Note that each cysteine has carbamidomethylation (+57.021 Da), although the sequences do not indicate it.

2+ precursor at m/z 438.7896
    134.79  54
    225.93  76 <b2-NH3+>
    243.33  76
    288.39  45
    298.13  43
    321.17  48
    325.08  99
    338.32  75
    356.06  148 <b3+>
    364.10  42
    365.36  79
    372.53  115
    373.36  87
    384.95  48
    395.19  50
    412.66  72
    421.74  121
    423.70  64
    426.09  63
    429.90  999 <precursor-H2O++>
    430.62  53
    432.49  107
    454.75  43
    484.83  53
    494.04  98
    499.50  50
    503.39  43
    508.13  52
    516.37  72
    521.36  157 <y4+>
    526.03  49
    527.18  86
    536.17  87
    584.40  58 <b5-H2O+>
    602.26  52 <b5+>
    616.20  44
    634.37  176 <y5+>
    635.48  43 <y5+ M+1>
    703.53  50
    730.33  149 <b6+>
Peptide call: NKLVFKK
Chance of being right: 90%
Elemental formula: C42H73N11O9
Calculated mass: 875.5593 Da
Precursor mass error: +6.1 ppm
Matched intensity: 47%
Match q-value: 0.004
From protein: Dolichyl-diphosphooligosaccharide--protein glycosyltransferase subunit STT3B (STT3B, Q8TCJ2)
Position in protein: 811-817
Protein's organism: Homo sapiens

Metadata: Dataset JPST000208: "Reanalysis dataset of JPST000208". Sample from Homo sapiens. Conditions of this sample: material: cultured cells; health: colorectal cancer; mixed cell lines: SW480 (non-metastatic) and SW620 (metastatic). Cleaved with trypsin. Data were collected on LTQ Orbitrap Velos. Fragment m/z values are accurate only to about 0.5.